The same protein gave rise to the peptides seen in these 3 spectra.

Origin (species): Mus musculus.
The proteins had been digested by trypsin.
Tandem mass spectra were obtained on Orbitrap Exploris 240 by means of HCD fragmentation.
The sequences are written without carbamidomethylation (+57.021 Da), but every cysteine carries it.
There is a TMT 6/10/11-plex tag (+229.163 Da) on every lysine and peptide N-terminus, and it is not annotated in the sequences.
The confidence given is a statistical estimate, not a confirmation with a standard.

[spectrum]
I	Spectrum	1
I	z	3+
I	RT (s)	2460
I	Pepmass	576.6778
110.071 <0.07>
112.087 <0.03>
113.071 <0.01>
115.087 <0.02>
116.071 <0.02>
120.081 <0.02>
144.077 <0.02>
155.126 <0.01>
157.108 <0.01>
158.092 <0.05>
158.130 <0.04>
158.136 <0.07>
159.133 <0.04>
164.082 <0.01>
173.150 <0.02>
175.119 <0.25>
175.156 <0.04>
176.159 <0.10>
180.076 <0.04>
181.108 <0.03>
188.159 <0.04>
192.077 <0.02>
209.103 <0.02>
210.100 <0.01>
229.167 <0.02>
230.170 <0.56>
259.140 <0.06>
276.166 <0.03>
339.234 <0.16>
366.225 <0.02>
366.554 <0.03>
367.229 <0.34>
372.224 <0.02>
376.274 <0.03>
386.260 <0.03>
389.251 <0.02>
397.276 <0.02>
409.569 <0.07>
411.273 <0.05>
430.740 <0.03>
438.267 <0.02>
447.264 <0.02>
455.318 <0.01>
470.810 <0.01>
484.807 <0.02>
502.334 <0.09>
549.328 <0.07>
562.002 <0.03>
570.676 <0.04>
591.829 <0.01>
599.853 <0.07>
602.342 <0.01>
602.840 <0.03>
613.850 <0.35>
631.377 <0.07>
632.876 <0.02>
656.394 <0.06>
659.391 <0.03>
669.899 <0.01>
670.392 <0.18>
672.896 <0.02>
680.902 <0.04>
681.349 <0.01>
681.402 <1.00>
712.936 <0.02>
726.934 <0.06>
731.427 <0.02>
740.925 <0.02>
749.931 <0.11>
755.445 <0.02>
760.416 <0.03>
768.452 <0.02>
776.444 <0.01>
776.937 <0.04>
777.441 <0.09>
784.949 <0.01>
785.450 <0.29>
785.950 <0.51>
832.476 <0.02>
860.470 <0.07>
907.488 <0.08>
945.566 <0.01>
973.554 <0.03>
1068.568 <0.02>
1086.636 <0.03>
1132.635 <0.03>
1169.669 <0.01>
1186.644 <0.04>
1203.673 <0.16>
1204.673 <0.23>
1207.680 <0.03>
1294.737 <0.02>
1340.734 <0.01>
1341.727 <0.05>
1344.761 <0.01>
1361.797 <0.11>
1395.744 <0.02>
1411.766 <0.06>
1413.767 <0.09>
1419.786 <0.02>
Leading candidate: HPKFEEILTR (99%)
What each peak is: 110.07 immonium H, 112.09 immonium R-NH3, 120.08 immonium F, 157.11 y1-H2O, 158.09 y1-NH3, 175.12 y1, 230.17 intact tag, 259.14 y2-NH3, 276.17 y2, 339.23 a1, 367.23 b1, 372.22 y3-NH3, 389.25 y3, 411.27 b3^2, 455.32 internal-PK, 484.81 b4^2, 502.33 y4, 549.33 b5^2, 570.68 precursor-H2O^3, 613.85 b6^2, 631.38 y5, 632.88 y8^2, 670.39 b7^2, 672.90 y9-NH3^2, 681.40 y9^2, 726.93 b8^2, 731.43 internal-PKFE, 760.42 y6, 768.45 b9-H2O^2, 860.47 internal-PKFEE, 907.49 y7, 973.55 internal-PKFEEI, 1344.76 y9-NH3, 1361.80 y9

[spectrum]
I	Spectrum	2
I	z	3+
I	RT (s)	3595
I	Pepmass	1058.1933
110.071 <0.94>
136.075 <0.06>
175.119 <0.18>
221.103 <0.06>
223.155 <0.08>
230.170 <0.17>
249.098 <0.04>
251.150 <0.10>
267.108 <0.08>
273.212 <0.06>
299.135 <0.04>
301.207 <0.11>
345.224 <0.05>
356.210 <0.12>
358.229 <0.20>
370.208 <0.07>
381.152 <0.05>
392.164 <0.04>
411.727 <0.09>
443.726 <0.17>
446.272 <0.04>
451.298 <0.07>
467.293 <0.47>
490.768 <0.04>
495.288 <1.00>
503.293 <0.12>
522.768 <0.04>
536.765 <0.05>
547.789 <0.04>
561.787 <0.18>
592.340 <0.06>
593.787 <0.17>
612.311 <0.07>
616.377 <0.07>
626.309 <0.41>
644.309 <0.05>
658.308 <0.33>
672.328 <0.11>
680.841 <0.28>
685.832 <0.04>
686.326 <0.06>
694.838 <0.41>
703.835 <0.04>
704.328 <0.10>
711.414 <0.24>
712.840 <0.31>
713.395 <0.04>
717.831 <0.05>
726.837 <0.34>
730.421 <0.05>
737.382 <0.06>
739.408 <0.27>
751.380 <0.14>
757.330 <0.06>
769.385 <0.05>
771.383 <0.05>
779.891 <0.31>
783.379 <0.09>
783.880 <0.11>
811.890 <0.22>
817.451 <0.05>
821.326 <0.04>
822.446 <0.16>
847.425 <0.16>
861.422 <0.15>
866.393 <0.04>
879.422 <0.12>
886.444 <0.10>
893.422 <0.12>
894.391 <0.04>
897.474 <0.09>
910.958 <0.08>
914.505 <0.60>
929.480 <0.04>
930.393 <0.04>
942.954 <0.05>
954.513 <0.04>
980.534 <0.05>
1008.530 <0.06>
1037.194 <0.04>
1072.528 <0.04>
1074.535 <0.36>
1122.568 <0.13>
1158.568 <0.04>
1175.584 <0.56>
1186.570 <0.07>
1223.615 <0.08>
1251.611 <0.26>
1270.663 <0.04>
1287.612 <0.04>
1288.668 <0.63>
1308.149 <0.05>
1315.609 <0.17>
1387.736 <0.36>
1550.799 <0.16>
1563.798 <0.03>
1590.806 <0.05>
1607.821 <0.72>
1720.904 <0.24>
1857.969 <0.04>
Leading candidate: AGHPFM(+15.99)WNEHLGYVLTCPSNLGTGLR (99%)
What each peak is: 110.07 immonium H, 136.08 immonium Y, 175.12 y1, 223.16 internal-HL-CO, 230.17 intact tag, 249.10 internal-EH-H2O, 251.15 internal-HL, 267.11 internal-EH, 273.21 a1, 299.14 internal-PSN, 301.21 b1, 345.22 y3, 358.23 b2, 370.21 b5^2, 381.15 internal-NEH, 392.16 internal-PFM(+15.99), 443.73 b6^2, 446.27 y4, 467.29 a3, 495.29 b3, 503.29 y5, 536.77 b7^2, 592.34 b4, 593.79 b8^2, 616.38 y6, 658.31 b9^2, 711.41 a5, 713.40 y7-NH3, 717.83 b10-H2O^2, 726.84 b10^2, 730.42 y7, 739.41 b5, 783.38 b11^2, 783.88 b11^2 M+1, 811.89 b12^2, 817.45 y8, 821.33 internal-PFM(+15.99)WNE, 822.45 b6-CH4SO, 886.44 b6, 893.42 b13^2, 897.47 y9-NH3, 914.51 y9, 929.48 y17^2, 942.95 b14^2, 1008.53 b7-CH4SO, 1072.53 b7, 1074.54 y10, 1122.57 b8-CH4SO, 1158.57 a8, 1175.58 y11, 1186.57 b8, 1251.61 b9-CH4SO, 1270.66 y12-H2O, 1287.61 a9, 1288.67 y12, 1315.61 b9, 1387.74 y13, 1550.80 y14, 1590.81 y15-NH3, 1607.82 y15, 1720.90 y16, 1857.97 y17

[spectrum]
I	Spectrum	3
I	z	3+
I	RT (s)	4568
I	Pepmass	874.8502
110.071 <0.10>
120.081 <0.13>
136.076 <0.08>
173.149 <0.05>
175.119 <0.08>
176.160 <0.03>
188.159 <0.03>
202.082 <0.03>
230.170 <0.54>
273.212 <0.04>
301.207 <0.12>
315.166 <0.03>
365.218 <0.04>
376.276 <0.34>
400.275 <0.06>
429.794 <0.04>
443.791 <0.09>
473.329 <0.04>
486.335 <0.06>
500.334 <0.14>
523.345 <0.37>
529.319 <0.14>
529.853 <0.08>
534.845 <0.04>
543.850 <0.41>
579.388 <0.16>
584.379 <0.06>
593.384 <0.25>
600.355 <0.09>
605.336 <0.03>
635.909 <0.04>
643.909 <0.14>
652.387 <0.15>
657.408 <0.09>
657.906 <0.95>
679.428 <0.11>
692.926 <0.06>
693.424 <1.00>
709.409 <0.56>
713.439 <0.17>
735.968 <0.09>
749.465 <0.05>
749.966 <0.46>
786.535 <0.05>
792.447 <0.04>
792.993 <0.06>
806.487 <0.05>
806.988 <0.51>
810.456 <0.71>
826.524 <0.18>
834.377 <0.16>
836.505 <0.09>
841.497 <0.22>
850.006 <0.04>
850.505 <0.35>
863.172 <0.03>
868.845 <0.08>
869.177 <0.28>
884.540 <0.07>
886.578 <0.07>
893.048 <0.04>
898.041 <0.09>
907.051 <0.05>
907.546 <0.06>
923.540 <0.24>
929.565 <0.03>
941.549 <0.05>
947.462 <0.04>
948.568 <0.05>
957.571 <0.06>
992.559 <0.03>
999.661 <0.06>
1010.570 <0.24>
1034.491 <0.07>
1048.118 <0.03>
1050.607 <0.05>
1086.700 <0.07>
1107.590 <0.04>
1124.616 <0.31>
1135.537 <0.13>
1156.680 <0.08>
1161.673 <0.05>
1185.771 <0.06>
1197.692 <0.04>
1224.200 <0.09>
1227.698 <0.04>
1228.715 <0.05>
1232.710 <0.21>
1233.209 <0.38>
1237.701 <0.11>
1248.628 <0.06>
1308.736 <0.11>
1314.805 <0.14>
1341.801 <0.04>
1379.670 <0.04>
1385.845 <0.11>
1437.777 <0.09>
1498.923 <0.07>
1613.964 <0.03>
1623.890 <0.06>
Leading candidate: AVEKLSVEALNSLTGEFK (99%)
What each peak is: 120.08 immonium F, 202.08 internal-NS, 230.17 intact tag, 273.21 a1, 301.21 b1, 315.17 internal-LNS, 376.28 y1, 400.28 b2, 443.79 b4^2, 500.33 b5^2, 523.35 y2, 529.32 b3, 534.85 b6-H2O^2, 543.85 b6^2, 584.38 b7-H2O^2, 593.38 b7^2, 652.39 y3, 657.91 b8^2, 693.42 b9^2, 709.41 y4, 749.97 b10^2, 792.45 y5-H2O, 806.99 b11^2, 810.46 y5, 841.50 b12-H2O^2, 850.51 b12^2, 868.85 precursor-H2O^3, 869.18 precursor-NH3^3, 886.58 b4, 898.04 b13-H2O^2, 907.05 b13^2, 907.55 b13^2 M+1, 923.54 y6, 948.57 b14-H2O^2, 957.57 b14^2, 992.56 y7-H2O, 999.66 b5, 1010.57 y7, 1050.61 b16^2, 1086.70 b6, 1107.59 y8-NH3, 1124.62 y8, 1161.67 y17^2, 1185.77 b7, 1237.70 y9, 1308.74 y10, 1314.81 b8, 1385.85 b9, 1437.78 y11, 1498.92 b10, 1623.89 y13

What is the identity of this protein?
Creatine kinase M-type (Ckm, P07310).

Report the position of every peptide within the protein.
AVEKLSVEALNSLTGEFK (153-170), AGHPFMWNEHLGYVLTCPSNLGTGLR (267-292), HPKFEEILTR (305-314).

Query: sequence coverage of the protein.
The sequence coverage is 54 of 381 residues, equal to 14%.